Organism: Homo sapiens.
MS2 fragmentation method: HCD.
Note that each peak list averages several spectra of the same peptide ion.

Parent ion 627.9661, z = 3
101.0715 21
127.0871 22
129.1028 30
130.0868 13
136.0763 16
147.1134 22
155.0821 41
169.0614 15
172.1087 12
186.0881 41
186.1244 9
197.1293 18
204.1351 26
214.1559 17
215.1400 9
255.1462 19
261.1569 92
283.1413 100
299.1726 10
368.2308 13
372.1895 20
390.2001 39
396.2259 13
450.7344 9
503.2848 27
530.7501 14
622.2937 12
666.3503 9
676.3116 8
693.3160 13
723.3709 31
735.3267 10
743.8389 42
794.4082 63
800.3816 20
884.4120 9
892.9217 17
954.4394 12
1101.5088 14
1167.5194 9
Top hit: NGEIDHHREQYENLK
Probability: 0.90
Mods: none
Calculated monoisotopic mass: 1880.8765 Da
Explained intensity: 23%
Cleavages seen: 4 of 14
From protein: Coiled-coil domain-containing protein 57 (CCDC57, Q2TAC2)
Residues: 139-153
Marked peaks: 101.0715 [immonium Q], 129.1028 [y1-H2O], 130.0868 [y1-NH3], 136.0763 [immonium Y], 147.1134 [y1], 503.2848 [y4], 622.2937 [p-NH3^3], 666.3503 [y5], 794.4082 [y6]